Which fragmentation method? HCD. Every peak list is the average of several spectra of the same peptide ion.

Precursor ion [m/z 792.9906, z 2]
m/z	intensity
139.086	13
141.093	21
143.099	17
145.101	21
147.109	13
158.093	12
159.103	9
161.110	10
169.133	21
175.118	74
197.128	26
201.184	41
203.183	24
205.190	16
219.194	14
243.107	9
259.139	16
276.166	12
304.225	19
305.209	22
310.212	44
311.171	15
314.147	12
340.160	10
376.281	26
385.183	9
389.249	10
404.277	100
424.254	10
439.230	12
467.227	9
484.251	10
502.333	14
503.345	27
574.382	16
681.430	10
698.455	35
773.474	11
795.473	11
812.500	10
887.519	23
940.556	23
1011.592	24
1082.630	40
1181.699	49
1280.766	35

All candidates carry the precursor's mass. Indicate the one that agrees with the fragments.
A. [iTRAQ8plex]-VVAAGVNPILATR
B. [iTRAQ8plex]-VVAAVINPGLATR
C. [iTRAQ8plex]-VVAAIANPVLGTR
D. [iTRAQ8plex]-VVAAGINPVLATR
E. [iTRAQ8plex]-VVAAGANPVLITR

E.

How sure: 0.99
What each peak is: 158.09 (y1-NH3+), 169.13 (int(PV-CO)), 175.12 (y1+), 197.13 (int(PV)), 243.11 (int(GAN)), 259.14 (y2-NH3+), 276.17 (y2+), 305.21 (cleaved tag), 310.21 (int(PVL)), 311.17 (int(NPV)), 314.15 (int(AGAN)), 340.16 (int(GANP)), 376.28 (a1+), 389.25 (y3+), 404.28 (b1+), 424.25 (int(NPVL)), 502.33 (y4+), 503.35 (b2+), 574.38 (b3+), 681.43 (y6-NH3+), 698.46 (y6+), 773.47 (b6+), 795.47 (y7-NH3+), 812.50 (y7+), 887.52 (b7+), 940.56 (y9+), 1011.59 (y10+), 1082.63 (y11+), 1181.70 (y12+)